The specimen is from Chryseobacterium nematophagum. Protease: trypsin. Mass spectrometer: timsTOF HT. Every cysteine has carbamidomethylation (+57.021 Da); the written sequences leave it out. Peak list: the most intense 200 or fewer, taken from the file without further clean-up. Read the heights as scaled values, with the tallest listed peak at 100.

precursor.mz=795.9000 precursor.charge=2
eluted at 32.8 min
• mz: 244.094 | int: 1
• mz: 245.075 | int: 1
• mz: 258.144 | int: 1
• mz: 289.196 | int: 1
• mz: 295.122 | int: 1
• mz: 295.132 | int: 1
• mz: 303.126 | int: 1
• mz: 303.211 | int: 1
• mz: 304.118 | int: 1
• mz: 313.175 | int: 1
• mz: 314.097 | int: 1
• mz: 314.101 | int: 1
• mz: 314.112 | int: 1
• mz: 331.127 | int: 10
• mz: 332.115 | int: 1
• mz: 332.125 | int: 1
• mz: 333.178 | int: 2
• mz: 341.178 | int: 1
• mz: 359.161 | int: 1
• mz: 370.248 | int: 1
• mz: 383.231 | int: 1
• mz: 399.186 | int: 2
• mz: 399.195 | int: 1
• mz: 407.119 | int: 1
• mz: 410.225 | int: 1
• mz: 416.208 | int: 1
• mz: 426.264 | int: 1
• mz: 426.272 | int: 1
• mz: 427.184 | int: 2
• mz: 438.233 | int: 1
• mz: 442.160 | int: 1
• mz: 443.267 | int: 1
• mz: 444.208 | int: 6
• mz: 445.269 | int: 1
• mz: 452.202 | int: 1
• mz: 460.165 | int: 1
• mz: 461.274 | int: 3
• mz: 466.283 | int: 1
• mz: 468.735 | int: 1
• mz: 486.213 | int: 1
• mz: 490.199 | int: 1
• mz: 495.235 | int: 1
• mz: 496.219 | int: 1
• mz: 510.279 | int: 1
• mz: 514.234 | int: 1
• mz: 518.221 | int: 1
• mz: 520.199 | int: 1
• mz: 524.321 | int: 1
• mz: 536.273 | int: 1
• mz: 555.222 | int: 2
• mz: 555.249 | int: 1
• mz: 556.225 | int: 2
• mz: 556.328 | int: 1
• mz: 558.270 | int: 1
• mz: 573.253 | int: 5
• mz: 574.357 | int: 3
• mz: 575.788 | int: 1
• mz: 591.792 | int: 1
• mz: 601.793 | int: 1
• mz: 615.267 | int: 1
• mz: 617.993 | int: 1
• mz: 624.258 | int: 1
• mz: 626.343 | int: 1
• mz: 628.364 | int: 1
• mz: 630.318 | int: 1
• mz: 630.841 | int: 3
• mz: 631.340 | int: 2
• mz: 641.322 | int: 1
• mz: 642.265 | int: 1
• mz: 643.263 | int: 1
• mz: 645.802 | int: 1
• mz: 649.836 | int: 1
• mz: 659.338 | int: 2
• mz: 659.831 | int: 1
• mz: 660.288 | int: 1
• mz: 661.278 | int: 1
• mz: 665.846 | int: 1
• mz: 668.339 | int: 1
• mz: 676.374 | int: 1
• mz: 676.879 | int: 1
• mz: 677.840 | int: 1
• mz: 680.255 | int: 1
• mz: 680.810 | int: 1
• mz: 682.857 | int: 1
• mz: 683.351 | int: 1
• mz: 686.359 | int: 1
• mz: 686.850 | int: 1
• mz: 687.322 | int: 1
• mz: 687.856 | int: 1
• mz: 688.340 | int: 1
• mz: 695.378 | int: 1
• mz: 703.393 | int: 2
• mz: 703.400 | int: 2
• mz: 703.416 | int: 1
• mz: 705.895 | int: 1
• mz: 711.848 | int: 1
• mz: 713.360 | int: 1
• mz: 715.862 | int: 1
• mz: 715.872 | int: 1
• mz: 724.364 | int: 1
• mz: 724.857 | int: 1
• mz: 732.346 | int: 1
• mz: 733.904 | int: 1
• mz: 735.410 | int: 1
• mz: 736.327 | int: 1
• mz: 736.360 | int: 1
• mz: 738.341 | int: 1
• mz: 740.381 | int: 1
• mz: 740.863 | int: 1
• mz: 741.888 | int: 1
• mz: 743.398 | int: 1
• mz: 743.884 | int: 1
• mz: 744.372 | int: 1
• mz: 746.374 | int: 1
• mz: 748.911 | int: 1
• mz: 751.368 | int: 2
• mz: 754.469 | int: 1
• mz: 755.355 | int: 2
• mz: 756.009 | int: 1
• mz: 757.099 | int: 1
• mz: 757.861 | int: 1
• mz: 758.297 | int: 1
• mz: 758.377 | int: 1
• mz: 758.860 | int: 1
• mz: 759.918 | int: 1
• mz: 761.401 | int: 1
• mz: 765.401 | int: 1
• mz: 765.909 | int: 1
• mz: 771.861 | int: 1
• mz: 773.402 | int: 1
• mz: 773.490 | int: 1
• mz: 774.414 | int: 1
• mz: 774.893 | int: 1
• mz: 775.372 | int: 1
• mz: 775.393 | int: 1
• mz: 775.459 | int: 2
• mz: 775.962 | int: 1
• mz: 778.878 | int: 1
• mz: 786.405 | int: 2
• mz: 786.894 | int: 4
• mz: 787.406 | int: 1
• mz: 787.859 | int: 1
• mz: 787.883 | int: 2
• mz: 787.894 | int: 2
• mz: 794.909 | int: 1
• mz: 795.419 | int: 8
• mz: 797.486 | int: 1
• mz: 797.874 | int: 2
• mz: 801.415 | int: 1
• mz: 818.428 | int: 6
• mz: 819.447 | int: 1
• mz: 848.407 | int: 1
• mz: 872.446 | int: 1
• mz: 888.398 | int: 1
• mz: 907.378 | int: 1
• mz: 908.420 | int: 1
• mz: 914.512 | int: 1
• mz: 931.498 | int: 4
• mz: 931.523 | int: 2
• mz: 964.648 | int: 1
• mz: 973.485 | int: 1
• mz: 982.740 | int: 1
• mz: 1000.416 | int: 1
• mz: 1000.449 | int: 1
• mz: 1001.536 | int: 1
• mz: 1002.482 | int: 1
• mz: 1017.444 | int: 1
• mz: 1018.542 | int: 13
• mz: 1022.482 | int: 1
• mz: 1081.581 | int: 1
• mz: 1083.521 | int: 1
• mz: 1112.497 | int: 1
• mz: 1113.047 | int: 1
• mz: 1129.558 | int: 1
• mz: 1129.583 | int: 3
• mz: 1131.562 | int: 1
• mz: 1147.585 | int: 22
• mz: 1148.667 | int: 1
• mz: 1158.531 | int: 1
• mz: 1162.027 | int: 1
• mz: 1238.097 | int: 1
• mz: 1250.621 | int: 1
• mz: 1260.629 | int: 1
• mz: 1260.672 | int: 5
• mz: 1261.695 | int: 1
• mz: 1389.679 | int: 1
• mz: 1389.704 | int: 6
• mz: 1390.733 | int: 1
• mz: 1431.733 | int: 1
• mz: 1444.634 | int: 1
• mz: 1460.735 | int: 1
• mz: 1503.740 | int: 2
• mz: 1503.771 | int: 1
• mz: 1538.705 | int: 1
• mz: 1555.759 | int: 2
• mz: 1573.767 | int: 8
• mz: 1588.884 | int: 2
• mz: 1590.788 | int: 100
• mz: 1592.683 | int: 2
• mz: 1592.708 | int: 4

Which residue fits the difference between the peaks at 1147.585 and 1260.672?
Observed difference: 113.087. Matching residue: leucine or isoleucine (L/I). Residue mass: 113.084.

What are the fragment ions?
1590.79: parent, 1147.59: y10, 1018.54: y9, 331.13: b3, 818.43: y7, 1389.70: y12, 444.21: b4, 573.25: b5, 1260.67: y11, 786.89: parent-H2O(2+), 1129.58: y10-H2O, 574.36: y5, 630.84: y11(2+), 461.27: y4, 703.40: y6, 631.34: y11(2+) isotope, 755.36: b7-H2O, 333.18: y3, 427.18: b4-NH3, 686.36: y12-H2O(2+), 314.10: b3-NH3, 443.27: y4-H2O, 660.29: b6, 1503.77: y13, 686.85: y12-NH3(2+), 888.40: b8, 1000.42: b9-NH3, 244.09: int. NE, 258.14: y2-H2O, 1017.44: b9

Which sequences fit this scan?
1. SNEIQ[Deamidated]SLDELKGEK (99%)